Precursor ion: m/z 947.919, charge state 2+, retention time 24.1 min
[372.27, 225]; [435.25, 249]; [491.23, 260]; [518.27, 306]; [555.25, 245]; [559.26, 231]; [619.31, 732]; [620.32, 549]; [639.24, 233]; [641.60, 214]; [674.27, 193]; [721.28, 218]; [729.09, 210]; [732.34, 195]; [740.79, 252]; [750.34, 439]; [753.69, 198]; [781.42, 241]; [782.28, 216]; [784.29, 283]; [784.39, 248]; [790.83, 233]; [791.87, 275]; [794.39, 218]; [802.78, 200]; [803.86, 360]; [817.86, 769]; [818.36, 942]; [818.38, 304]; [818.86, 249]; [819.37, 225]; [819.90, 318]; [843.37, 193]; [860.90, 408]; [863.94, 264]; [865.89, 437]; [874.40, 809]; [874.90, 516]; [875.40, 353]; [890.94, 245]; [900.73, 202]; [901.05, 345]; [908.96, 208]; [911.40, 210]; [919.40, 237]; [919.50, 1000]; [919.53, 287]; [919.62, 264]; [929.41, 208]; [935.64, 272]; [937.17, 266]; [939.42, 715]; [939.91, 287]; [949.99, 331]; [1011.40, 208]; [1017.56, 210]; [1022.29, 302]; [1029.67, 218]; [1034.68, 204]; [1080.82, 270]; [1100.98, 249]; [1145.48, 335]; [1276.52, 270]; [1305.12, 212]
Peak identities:
y4	518.27
y5	619.31
y6	750.34
b5	559.26
b6	674.27
b10	1145.48
b11	1276.52
b14^2	817.86
b15^2	874.40
y6-18	732.34
Interpretation: VDTQDDDRSIMTEQLE - very strong
PTMs: none
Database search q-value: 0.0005
Source protein: Microtubule-associated protein 2 (MAP2, P11137)
Organism: Homo sapiens
Peptide ends: one end was not made by the enzyme

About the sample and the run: Taxonomy: Homo sapiens. Proteins were cut into peptides with chymotrypsin. Acquisition was done on timsTOF Pro 2. Low-resolution MS/MS; allow 0.5 m/z on fragment masses.